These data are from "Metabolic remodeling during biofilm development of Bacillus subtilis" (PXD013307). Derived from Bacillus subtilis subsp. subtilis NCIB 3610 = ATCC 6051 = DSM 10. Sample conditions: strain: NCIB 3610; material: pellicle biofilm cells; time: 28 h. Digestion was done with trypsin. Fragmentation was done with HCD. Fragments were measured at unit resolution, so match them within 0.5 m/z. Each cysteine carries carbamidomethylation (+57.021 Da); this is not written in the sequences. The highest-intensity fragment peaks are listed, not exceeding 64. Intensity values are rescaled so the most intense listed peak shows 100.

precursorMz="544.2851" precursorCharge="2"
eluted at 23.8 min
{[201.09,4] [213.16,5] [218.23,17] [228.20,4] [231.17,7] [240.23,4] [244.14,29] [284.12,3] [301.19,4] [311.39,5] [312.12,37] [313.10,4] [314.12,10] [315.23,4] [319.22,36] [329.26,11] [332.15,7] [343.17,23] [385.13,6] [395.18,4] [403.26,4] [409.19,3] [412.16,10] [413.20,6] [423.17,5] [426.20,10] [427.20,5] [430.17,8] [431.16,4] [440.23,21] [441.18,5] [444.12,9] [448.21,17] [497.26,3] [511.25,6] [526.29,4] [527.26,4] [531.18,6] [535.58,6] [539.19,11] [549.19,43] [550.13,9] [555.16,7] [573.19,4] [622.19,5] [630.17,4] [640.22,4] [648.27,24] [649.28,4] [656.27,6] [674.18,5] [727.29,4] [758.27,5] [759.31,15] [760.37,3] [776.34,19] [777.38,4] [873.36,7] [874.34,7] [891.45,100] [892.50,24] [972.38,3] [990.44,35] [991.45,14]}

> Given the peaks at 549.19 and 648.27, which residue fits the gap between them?
The match is valine (V): gap 99.08, residue mass 99.07.

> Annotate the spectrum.
201.09 is y2-NH3 | 218.23 is y2 | 284.12 is a3 | 301.19 is y3-H2O | 312.12 is b3 | 319.22 is y3 | 412.16 is a4 | 423.17 is b4-NH3 | 430.17 is y4-H2O | 440.23 is b4 | 441.18 is b4 iso1 | 448.21 is y4 | 511.25 is a5 | 531.18 is y5-H2O | 539.19 is b5 | 549.19 is y5 | 550.13 is y5 iso1 | 622.19 is b6-H2O | 640.22 is b6 | 648.27 is y6 | 649.28 is y6 iso1 | 758.27 is y7-H2O | 759.31 is y7-NH3 | 760.37 is y7-NH3 iso1 | 776.34 is y7 | 777.38 is y7 iso1 | 873.36 is y8-H2O | 891.45 is y8 | 892.50 is y8 iso1 | 972.38 is y9-H2O | 990.44 is y9 | 991.45 is y9 iso1

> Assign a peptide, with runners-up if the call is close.
PVDQVTETAK, probability 99%